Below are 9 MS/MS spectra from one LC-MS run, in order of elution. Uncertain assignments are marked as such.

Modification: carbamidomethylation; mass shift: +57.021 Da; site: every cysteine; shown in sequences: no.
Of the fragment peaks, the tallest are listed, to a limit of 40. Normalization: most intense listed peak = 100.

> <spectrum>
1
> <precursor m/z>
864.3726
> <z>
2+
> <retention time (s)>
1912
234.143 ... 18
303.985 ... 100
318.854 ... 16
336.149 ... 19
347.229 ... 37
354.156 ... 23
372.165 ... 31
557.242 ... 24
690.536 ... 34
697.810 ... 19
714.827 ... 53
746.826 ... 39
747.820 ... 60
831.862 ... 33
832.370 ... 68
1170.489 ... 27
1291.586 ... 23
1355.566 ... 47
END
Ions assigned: y(2) +SK = 234.143, y(3) +L = 347.229, y(10) = 1170.489, y(12) +GQ = 1355.566, b(3) +FSH = 372.165, b(5) +GQ = 557.242, b(3)-H2O = 354.156, prec-CH4SO^2 = 831.862, prec-CH4SO^2 iso1 = 832.370
Candidate peptides: {"FSHGQGMM[Oxidation]QMNDLSK via the M+1 peak": "low, 45%", "FSHGQGM[Oxidation]MQMNDLSK via the M+1 peak": "very low, 25%", "FSHGQGMMQM[Oxidation]NDLSK via the M+1 peak": "very low, 20%"}
Source protein: ES1 protein, mitochondrial (es1, Q90257)

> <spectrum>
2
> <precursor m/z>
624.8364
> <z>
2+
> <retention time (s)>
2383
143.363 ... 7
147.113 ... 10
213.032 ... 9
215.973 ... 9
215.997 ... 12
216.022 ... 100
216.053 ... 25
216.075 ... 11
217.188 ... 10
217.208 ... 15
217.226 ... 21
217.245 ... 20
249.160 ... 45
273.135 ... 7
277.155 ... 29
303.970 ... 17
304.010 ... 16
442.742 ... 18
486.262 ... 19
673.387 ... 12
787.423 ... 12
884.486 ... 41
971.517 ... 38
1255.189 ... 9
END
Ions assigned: y(1) +K = 147.113, y(7) = 673.387, y(8) +N = 787.423, y(9) +P = 884.486, y(9)^2 = 442.742, y(10) +S = 971.517, y(10)^2 = 486.262, b(2) +YL = 277.155, a(2) = 249.160
Candidate peptides: {"YLSPNGPTGTLK via the M+1 peak": "fairly high, 90%"}
Bond coverage: 5 of 11; Source protein: Fascin (fscn2a, A0A8M6YWM1); Order taken from the database: Y1-L2, G6-L11

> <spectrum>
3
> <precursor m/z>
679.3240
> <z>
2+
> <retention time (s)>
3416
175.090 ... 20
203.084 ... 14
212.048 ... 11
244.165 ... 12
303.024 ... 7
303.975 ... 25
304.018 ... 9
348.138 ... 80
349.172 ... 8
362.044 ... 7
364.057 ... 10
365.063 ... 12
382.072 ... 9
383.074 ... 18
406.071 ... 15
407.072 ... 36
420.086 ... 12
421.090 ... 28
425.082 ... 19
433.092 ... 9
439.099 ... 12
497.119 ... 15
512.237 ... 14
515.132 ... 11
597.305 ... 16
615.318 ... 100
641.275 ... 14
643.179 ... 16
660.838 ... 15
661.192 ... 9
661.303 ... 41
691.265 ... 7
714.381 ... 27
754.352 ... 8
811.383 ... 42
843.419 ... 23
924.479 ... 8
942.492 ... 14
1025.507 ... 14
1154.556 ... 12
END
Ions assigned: y(3) +SDK = 349.172, y(4) +Y = 512.237, y(5) +E = 641.275, y(6) +I = 754.352, y(7) +G = 811.383, y(8) +L = 924.479, y(9) +T = 1025.507, y(10) +E = 1154.556, b(2) +AM = 203.084, a(2) = 175.090
Candidate peptides: {"AMETLGIEYSDK via the M+1 peak": "high, 99%"}
Bond coverage: 8 of 11; Source protein: Guanine nucleotide-binding protein G(o) subunit alpha (gnao1b, Q6P967); Order taken from the database: A1-M2, S10-K12

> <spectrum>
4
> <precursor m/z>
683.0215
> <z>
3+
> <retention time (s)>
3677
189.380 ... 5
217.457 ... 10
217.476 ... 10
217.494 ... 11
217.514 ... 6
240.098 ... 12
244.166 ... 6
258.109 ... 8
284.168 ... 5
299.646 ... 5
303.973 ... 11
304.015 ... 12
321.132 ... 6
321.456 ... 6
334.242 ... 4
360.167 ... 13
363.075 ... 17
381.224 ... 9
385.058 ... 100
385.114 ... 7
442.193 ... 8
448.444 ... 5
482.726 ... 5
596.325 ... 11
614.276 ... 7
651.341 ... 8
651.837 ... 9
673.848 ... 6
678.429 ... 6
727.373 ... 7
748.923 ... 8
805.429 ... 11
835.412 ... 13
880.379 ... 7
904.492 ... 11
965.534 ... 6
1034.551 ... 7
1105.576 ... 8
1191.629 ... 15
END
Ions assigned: y(2) +HK = 284.168, y(3) +P = 381.224, y(6) +ALL = 678.429, y(9) +ESA = 965.534, y(11) +PE = 1191.629, y(11)^2 = 596.325, b(2) +EQ = 258.109, b(5) +EQV = 614.276, b(6) +I = 727.373, y(12)-H2O^2 = 651.341, y(12)-NH3^2 = 651.837, b(2)-H2O = 240.098
Candidate peptides: {"EQEQVIQPEESAALLPHK via the M+1 peak": "fairly high, 90%"}
Bond coverage: 8 of 17; Source protein: Band 4.1-like protein 2 isoform X1 (wu:fi46h04, A0AC58I782); Order taken from the database: E1-Q2, E3-V5, P8-E9, E10-A12, A13-L15, H17-K18

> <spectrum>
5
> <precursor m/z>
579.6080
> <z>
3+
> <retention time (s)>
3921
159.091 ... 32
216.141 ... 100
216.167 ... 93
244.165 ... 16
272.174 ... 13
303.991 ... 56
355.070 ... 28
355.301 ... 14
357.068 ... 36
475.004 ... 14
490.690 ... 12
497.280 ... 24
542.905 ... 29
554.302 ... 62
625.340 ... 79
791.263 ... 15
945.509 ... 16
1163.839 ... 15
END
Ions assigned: y(2) +PR = 272.174, y(4) +PQ = 497.280, y(5) +G = 554.302, y(6) +A = 625.340, W immonium = 159.091
Candidate peptides: {"NSSSADYSWLAGPQPR via the M+1 peak": "fairly high, 90%"}
Bond coverage: 4 of 15; Source protein: RD3 domain-containing protein (wu:fk56e01, A3KNK2); Order taken from the database: N1-L10, P13-Q14, P15-R16

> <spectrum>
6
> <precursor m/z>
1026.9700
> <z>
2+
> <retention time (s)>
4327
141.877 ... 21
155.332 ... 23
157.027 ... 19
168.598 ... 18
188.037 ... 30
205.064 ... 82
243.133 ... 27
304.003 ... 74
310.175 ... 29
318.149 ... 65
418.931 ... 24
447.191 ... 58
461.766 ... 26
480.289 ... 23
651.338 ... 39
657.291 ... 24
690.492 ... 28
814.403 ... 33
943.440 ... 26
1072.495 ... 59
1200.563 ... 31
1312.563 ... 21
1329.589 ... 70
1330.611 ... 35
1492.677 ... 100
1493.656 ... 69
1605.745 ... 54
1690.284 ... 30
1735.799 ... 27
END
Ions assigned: y(2) +YK = 310.175, y(5) +NNL = 651.338, y(6) +Y = 814.403, y(7) +E = 943.440, y(8) +E = 1072.495, y(9) +Q = 1200.563, y(10) +E = 1329.589, y(11) +Y = 1492.677, y(12) +L = 1605.745, b(2) +GM[Oxidation] = 205.064, b(3) +L = 318.149, b(4) +E = 447.191, y(10)-NH3 = 1312.563, internal LE = 243.133
Candidate peptides: {"GM[Oxidation]LELYEQEEYNNLYK via the M+1 peak": "high, 99%"}
Bond coverage: 11 of 15; Source protein: Regulator of G-protein signaling 9 (rgs9b, A0A8M9PWJ6); Order taken from the database: G1-M2, N12-L14, Y15-K16

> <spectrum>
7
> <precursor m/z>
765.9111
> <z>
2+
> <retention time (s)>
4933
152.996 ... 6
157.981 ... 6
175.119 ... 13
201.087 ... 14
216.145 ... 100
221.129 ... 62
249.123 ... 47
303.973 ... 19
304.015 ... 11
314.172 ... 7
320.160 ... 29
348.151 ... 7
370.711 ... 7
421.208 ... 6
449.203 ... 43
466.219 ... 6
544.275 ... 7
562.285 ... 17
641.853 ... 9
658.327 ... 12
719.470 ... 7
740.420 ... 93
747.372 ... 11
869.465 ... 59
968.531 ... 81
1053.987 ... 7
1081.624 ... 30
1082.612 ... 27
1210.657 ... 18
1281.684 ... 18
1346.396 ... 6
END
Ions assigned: y(1) +R = 175.119, y(6) = 740.420, y(6)^2 = 370.711, y(7) +E = 869.465, y(8) +V = 968.531, y(9) +I = 1081.624, y(10) +E = 1210.657, y(11) +A = 1281.684, b(2) +TF = 249.123, b(3) +A = 320.160, b(4) +E = 449.203, b(5) +I = 562.285, b(5)-H2O = 544.275, a(2) = 221.129, a(4) = 421.208, internal AE = 201.087, internal AEI = 314.172
Candidate peptides: {"TFAEIVEPFHAIR via the M+1 peak": "high, 99%"}
Bond coverage: 7 of 12; Source protein: NADH dehydrogenase [ubiquinone] 1 subunit C2 (ndufc2, Q5BJK4); Order taken from the database: T1-F2, P8-I12

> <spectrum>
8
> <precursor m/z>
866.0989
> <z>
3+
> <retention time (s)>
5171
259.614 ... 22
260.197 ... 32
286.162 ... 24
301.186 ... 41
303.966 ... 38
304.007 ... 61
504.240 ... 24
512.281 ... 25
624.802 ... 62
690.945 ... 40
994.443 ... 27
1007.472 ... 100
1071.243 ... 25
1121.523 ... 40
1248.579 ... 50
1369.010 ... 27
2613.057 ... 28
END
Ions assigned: y(3) +PGK = 301.186, y(9) = 1007.472, y(9)^2 = 504.240, y(10) +N = 1121.523, b(12) = 1248.579
Candidate peptides: {"FPVVAVM[Oxidation]STGNELLNPEDDLHPGK via the M+1 peak": "low, 60%"}

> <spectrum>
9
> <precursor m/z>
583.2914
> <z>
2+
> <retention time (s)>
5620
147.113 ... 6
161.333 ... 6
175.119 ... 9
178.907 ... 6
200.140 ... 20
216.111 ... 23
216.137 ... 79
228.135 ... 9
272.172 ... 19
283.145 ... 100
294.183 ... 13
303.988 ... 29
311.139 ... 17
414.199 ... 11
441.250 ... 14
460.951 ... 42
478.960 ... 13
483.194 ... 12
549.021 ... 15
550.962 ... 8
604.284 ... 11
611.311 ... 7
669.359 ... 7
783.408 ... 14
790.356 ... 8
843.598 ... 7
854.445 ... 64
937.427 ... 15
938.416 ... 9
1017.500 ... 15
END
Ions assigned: y(1) +K = 147.113, y(2) +F = 294.183, y(3) +F = 441.250, y(5) +LD = 669.359, y(6) +N = 783.408, y(7) +A = 854.445, y(8) +Y = 1017.500, b(2) +FY = 311.139, a(2) = 283.145, internal NL-CO = 200.140, internal NL = 228.135, internal ANLD = 414.199
Candidate peptides: {"FYANLDFFK via the M+1 peak": "high, 99%"}
Bond coverage: 7 of 8; Source protein: ATP-binding cassette, sub-family A (ABC1), member 4a (abca4a, Q6GML4); Order taken from the database: L5-D6

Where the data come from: Taxonomy: Danio rerio. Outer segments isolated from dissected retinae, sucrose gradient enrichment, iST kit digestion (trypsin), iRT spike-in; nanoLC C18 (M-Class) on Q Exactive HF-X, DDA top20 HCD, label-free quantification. The sample: material: photoreceptor outer segments (retina); genotype: wild type sibling; time: adult, 5 months; extract: sucrose gradient enriched outer segments. Enzymatic digestion was performed using trypsin. The experiment used HCD for fragmentation.